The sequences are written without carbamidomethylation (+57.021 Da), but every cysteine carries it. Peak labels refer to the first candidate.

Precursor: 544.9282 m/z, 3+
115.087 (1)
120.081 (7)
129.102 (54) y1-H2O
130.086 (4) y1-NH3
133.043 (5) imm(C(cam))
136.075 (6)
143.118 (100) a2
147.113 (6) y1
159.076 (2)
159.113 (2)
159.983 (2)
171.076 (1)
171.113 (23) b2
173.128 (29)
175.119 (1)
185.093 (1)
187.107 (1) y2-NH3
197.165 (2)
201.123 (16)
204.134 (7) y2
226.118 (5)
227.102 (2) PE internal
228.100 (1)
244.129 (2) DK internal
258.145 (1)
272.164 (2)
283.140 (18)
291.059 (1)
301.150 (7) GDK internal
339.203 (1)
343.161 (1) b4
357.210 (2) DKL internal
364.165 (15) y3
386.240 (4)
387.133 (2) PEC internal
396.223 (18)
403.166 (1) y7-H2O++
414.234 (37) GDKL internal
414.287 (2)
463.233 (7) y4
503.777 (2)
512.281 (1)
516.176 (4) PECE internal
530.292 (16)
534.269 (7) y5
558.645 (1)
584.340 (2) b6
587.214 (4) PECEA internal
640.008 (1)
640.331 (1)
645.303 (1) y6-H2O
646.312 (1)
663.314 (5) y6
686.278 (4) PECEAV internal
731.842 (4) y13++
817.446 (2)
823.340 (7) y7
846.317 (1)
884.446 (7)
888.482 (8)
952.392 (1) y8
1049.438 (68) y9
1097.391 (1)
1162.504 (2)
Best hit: AVGDKLPECEAVCGK
Conf.: 0.99
Next best: none found
Elemental formula: C67H113N19O24S2 | Theoretical neutral mass: 1631.7647 Da | Precursor error: -1.2 ppm | Share of listed intensity explained: 69% | Cleavages seen: 11 of 14 | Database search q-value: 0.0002

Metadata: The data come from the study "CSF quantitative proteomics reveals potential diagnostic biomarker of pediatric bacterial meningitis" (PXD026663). The sample was taken from Homo sapiens. The sample: material: cerebrospinal fluid. Cleaved with trypsin. The data come from Q Exactive. These are deconvoluted peaks, so an ion of higher charge, the precursor included, can appear at its 1+ m/z.